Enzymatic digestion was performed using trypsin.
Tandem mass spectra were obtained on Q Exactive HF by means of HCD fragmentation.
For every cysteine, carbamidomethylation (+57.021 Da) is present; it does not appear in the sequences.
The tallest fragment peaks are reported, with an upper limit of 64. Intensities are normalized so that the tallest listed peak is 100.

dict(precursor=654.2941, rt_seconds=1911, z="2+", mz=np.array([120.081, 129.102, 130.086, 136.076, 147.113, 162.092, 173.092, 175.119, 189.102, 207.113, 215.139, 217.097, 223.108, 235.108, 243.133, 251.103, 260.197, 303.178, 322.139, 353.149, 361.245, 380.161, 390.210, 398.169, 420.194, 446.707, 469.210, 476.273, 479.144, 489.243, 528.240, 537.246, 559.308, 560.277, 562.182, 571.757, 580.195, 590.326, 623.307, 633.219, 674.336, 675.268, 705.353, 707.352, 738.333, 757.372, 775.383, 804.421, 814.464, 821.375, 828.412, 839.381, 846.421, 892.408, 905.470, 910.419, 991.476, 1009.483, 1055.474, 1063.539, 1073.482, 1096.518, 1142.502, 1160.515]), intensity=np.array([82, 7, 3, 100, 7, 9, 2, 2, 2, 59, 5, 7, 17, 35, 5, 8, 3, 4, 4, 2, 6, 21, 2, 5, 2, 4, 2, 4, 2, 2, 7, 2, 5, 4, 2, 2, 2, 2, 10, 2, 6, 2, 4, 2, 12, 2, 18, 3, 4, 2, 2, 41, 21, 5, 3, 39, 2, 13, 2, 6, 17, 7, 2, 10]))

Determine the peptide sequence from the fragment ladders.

The precursor appears at m/z 654.2941 with charge 2+; its neutral mass is 1306.574 Da.

The y ions, taken from the C-terminus, build up from water plus a proton (19.018):
y1 147.113: +128.095 = K
y2 260.197: +113.084 = L/I
y3 361.245: +101.048 = T
y4 476.273: +115.028 = D
y5 623.307: +147.034 = M(+15.99)
y6 738.333: +115.026 = D
y7 839.381: +101.048 = T
y8 910.419: +71.038 = A
y9 1073.482: +163.063 = Y
y10 1160.515: +87.033 = S
The whole peptide (MH+) lies 147.07 above the last y ion, matching F

The b series goes from the N-terminus, and its starting value is a proton (1.007):
b2 235.108: +234.101 = a gap that may be A + Y, or F + S, or H + P (this step gives no order)
b3 398.169: +163.061 = Y
b4 469.210: +71.041 = A

The match is the peptide FSYATDM[+15.9949]DTIK. Its calculated mass is 1306.575 Da. These steps cannot tell L from I.

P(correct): 0.99
Fragment ions: 147.113 is y1, 260.197 is y2, 361.245 is y3, 476.273 is y4, 623.307 is y5, 738.333 is y6, 839.381 is y7, 420.194 is y7^2, 910.419 is y8, 1073.482 is y9, 537.246 is y9^2, 1160.515 is y10, 235.108 is b2, 398.169 is b3, 469.210 is b4, 129.102 is y1-18, 130.086 is y1-17, 559.308 is y5-64, 674.336 is y6-64, 775.383 is y7-64, 821.375 is y7-18, 846.421 is y8-64, 892.408 is y8-18, 446.707 is y8-18^2, 1009.483 is y9-64, 1055.474 is y9-18, 528.240 is y9-18^2, 1096.518 is y10-64, 1142.502 is y10-18, 571.757 is y10-18^2, 217.097 is b2-18, 380.161 is b3-18, 207.113 is a2, 173.092 is int AT, 215.139 is int TI, 223.108 is int SY-28, 251.103 is int SY, 322.139 is int SYA, 479.144 is int TDM[+15.9949]D, 120.081 is imm(F), 136.076 is imm(Y)
Likely co-fragmented peptide: LESATVDSLGSAR/2 at m/z 653.33, with 175.119 is y1, 243.133 is b2, 390.210 is y4, 590.326 is y6, 705.353 is y7, 804.421 is y8, 905.470 is y9, 1063.539 is y11